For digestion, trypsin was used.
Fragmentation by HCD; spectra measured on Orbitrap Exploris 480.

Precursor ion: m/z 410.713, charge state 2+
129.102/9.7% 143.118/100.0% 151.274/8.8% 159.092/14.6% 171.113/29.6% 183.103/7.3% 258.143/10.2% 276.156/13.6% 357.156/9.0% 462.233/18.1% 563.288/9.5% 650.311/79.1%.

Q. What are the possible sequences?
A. GLSTWEK (0.98)

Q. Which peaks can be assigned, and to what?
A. y2 (276.156) | y3 (462.233) | y4 (563.288) | y5 (650.311) | b2 (171.113) | b3 (258.143) | y1-H2O (129.102) | a2 (143.118) | immonium W (159.092)

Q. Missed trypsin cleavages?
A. No site was missed.

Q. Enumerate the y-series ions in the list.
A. y2, y3, y4 and y5.